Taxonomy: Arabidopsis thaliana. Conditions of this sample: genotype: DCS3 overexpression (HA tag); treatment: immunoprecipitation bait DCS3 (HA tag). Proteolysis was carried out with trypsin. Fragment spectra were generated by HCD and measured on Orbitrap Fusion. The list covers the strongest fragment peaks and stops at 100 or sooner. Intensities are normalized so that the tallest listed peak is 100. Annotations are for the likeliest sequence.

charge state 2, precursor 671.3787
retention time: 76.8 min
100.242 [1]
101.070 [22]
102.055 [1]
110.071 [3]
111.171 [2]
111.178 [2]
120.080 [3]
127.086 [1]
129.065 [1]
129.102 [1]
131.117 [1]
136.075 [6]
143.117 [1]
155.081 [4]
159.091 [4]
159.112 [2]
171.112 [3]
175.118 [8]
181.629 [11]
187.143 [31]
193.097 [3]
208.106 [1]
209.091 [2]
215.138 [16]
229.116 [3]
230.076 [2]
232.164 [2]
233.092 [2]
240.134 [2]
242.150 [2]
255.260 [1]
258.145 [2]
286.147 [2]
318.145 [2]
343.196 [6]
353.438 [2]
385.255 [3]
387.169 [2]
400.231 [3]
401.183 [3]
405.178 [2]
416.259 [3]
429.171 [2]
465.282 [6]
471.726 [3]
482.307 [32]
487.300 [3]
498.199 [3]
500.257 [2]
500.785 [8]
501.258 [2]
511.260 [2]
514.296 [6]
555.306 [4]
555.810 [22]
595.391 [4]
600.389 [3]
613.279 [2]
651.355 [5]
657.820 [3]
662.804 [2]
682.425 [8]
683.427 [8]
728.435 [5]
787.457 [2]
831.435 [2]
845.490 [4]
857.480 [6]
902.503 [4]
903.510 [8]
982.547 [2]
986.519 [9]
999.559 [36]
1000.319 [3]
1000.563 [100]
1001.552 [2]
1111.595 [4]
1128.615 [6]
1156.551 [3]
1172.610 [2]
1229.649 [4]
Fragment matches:
175.118	y1
385.255	y3
482.307	y4
595.391	y5
682.425	y6
845.490	y7
902.503	y8
999.559	y9
215.138	b2
343.196	b3
465.282	y4-NH3
555.306	y10-H2O++
187.143	a2
318.145	internal-PGY
405.178	internal-PGYS
101.070	immonium Q
136.075	immonium Y
Likeliest peptide: TLQPGYSIPPLR - 0.99
Elemental formula: C62H100N16O17
Precursor error: -1.8 ppm
Intensity explained: 38%
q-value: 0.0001
Observed mass: 1340.743 Da
Peptide ends: one end was not made by the enzyme
Residues whose order the peaks leave open: T1-L2, P10-L11